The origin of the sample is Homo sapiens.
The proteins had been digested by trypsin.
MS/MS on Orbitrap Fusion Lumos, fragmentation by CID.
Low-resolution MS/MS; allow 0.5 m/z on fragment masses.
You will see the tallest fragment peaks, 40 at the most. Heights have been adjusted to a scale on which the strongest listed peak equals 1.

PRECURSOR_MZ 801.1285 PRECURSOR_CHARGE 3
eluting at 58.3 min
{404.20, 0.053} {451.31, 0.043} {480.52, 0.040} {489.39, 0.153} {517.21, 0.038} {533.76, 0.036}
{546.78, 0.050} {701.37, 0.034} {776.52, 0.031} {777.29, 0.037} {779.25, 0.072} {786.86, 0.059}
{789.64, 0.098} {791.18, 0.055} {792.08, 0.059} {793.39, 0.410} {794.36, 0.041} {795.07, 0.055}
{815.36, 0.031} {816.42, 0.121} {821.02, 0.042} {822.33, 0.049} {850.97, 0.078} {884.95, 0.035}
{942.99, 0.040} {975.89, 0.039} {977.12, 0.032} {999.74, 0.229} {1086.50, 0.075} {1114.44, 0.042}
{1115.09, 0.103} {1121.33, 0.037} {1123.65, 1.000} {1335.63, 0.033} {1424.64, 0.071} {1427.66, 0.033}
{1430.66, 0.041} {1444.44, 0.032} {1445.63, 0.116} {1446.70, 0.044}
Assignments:
451.31 y1 +K[+304.2071]
546.78 y6++
1335.63 y8 +NE
793.39 y10++ +HL
850.97 y11++ +D
942.99 y13++ +AI
999.74 y14++ +L
404.20 b1 +[+304.2071]-V
517.21 b2 +L
701.37 b4 +AI
816.42 b5 +D
533.76 b7++ +HL
1424.64 b10 +NED
975.89 b14++
489.39 a2 or y5++
Interpretation: [+304.2071]-VLAIDHLNEDQLREK[+304.2071] (confidence 99%)
Modifications: a TMTpro tag on the N-terminus and a TMTpro tag on K15 | Elemental formula: C93[13C]14H179N25[15N]4O32 | Calculated mass: 2400.3622 Da | Mass error: +0.6 ppm | Share of listed intensity explained: 39% | Cleavages seen: 8 of 14 | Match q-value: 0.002 | From protein: Troponin T, cardiac muscle (TNNT2, P45379) | Residues: 228-242